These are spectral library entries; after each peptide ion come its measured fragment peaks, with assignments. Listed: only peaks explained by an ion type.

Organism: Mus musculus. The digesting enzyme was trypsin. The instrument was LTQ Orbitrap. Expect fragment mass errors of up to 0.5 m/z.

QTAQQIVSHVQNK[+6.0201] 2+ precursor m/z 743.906
377.15 -- 49 = y(3)-H2O, 395.27 -- 35 = y(3), 494.35 -- 47 = y(4), 540.22 -- 42 = b(5)-NH3, 629.44 -- 43 = y(11)^2, 631.32 -- 31 = y(5),
653.24 -- 152 = b(6)-NH3, 670.46 -- 37 = b(6), 718.34 -- 195 = y(6), 734.71 -- 999 = precursor-H2O^2, 817.54 -- 90 = y(7), 930.45 -- 59 = y(8),
1058.54 -- 44 = y(9), 1075.60 -- 53 = b(10)-NH3, 1092.43 -- 52 = b(10), 1203.56 -- 56 = b(11)-NH3, 1317.49 -- 33 = b(12)-NH3
Confidence: 99%

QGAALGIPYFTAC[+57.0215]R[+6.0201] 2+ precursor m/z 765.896
311.24 -- 24 = b(4)-NH3, 424.29 -- 36 = b(5)-NH3, 481.14 -- 128 = b(6)-NH3, 513.33 -- 29 = y(4), 593.38 -- 93 = b(7)-H2O, 611.42 -- 128 = b(7),
660.50 -- 22 = y(5), 757.11 -- 540 = precursor-H2O^2, 920.38 -- 999 = y(7), 921.32 -- 54 = y(7) M+1, 1033.48 -- 65 = y(8), 1090.60 -- 264 = y(9),
1203.68 -- 55 = y(10), 1274.71 -- 22 = y(11)
Confidence: 98%

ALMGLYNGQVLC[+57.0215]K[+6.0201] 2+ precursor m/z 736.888
313.18 -- 267 = y(2), 426.42 -- 280 = y(3), 458.34 -- 151 = a(5), 486.19 -- 286 = b(5), 525.32 -- 201 = y(4), 579.41 -- 96 = y(10)^2,
644.69 -- 834 = y(11)^2, 649.29 -- 323 = b(6), 701.49 -- 130 = y(12)^2, 710.44 -- 278 = y(6), 728.07 -- 456 = precursor-H2O^2, 824.59 -- 377 = y(7),
987.68 -- 999 = y(8), 1030.47 -- 192 = b(10)-NH3, 1047.48 -- 319 = b(10), 1100.61 -- 94 = y(9), 1157.65 -- 369 = y(10), 1160.59 -- 219 = b(11),
1320.76 -- 253 = b(12)
Confidence: 99%

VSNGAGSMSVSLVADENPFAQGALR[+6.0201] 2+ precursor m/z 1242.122
550.18 -- 103 = y(5), 621.34 -- 150 = y(6), 865.45 -- 647 = y(8), 866.48 -- 143 = y(8) M+1, 872.28 -- 76 = b(10)-H2O, 873.30 -- 89 = b(10)-NH3,
979.46 -- 348 = y(9), 980.54 -- 110 = y(9) M+1, 1054.46 -- 75 = y(21)-H2O^2, 1108.61 -- 242 = y(10), 1109.63 -- 100 = y(10) M+1, 1148.93 -- 81 = y(23)^2,
1171.44 -- 199 = b(13)-H2O, 1189.39 -- 102 = b(13), 1223.61 -- 606 = y(11), 1224.76 -- 420 = y(11) M+1, 1294.56 -- 999 = y(12), 1375.69 -- 85 = b(15),
1393.76 -- 489 = y(13), 1394.76 -- 152 = y(13) M+1, 1506.69 -- 150 = y(14), 1593.78 -- 593 = y(15), 1594.79 -- 367 = y(15) M+1, 1618.77 -- 120 = b(17),
1619.66 -- 103 = b(17) M+1, 1692.92 -- 132 = y(16), 1779.82 -- 276 = y(17), 1781.01 -- 111 = y(17) M+1
Confidence: 99%